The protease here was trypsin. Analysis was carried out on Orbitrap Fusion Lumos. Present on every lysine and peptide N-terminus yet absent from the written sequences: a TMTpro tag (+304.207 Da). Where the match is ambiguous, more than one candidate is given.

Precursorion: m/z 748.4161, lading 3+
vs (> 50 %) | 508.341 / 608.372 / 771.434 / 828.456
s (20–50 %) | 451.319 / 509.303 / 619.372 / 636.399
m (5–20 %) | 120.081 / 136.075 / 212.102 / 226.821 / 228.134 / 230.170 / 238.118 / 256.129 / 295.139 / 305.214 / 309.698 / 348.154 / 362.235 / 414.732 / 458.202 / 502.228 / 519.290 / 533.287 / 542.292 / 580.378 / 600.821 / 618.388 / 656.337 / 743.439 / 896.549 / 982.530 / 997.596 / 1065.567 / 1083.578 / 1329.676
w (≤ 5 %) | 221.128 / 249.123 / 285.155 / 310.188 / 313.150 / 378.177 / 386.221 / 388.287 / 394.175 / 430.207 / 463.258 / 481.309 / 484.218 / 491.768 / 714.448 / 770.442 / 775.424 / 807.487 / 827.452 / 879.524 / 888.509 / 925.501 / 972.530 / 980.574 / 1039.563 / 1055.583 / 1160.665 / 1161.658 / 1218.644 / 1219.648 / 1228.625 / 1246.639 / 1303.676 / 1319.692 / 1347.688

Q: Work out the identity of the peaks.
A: 451.319 [y(1)]; 508.341 [y(2)]; 636.399 [y(3)]; 896.549 [y(5)]; 997.596 [y(6)]; 1160.665 [y(7)]; 362.235 [b(1)]; 509.303 [b(2)]; 608.372 [b(3)]; 771.434 [b(4)]; 828.456 [b(5)]; 925.501 [b(6)]; 982.530 [b(7)]; 1083.578 [b(8)]; 1246.639 [b(9)]; 1347.688 [b(10)]; 618.388 [y(3)-18]; 619.372 [y(3)-17]; 310.188 [y(3)-17^2]; 879.524 [y(5)-17]; 980.574 [y(6)-17]; 1065.567 [b(8)-18]; 1228.625 [b(9)-18]; 1329.676 [b(10)-18]; 481.309 [a(2)]; 580.378 [a(3)]; 743.439 [a(4)]; 1055.583 [a(8)]; 1218.644 [a(9)]; 1319.692 [a(10)]; 212.102 [GPG internal]; 221.128 [TF-28 internal]; 238.118 [PGT-18 internal]; 249.123 [TF internal]; 256.129 [PGT internal]; 313.150 [GPGT internal]; 120.081 [F immonium]; 136.075 [Y immonium]; 305.214 [tag ion]; 1219.648 [a(9) iso1]

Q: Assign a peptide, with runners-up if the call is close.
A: GFVYGPGTYTFLQGK
How sure: confident, 99%
Lower-ranked matches: none found

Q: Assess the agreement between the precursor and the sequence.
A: Since the calculated m/z is 748.4167, the error works out to -0.8 ppm.

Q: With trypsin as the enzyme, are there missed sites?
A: Zero missed sites.

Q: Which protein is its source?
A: Methionyl-tRNA formyltransferase (fmt, Q6MJL7), residues 231 to 245.

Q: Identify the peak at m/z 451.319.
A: Peak at m/z 451.319, assigned y(1): the last residue (K), charge 1+.